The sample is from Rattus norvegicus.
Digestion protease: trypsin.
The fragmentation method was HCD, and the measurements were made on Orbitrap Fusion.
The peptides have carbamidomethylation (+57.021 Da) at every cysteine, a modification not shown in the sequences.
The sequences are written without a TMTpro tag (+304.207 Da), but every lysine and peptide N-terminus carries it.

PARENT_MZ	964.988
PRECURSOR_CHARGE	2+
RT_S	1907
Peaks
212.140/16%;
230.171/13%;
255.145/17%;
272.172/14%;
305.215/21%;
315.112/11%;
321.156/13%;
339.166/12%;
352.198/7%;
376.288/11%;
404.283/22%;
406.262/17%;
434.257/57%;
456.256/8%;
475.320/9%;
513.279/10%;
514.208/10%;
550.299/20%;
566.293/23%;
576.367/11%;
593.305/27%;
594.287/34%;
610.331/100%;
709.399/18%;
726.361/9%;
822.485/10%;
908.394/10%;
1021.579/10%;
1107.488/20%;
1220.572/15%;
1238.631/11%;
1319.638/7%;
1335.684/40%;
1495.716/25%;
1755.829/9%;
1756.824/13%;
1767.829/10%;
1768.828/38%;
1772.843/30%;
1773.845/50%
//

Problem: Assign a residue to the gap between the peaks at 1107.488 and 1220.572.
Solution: Gap of 113.084 observed, consistent with residue mass 113.084 for leucine or isoleucine (L/I).

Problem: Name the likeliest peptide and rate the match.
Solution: ECPGCAQLVPGPSPR
Chance of being right: 0.99

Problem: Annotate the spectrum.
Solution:
| m/z | ion |
|---|---|
| 255.145 | y2-NH3 |
| 272.172 | y2 |
| 305.215 | tag ion |
| 315.112 | int(CPG) |
| 339.166 | int(PGPS) |
| 406.262 | a1 |
| 434.257 | b1 |
| 456.256 | y4 |
| 513.279 | y5 |
| 514.208 | int(PGCAQ) |
| 566.293 | a2 |
| 593.305 | y6-NH3 |
| 594.287 | b2 |
| 610.331 | y6 |
| 709.399 | y7 |
| 822.485 | y8 |
| 908.394 | b5 |
| 1021.579 | y10 |
| 1107.488 | b7 |
| 1220.572 | b8 |
| 1238.631 | y12 |
| 1319.638 | b9 |
| 1335.684 | y13 |
| 1495.716 | y14 |

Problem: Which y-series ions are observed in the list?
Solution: y2, y4, y5, y6, y7, y8, y10, y12, y13 and y14.

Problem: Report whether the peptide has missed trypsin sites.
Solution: No missed sites.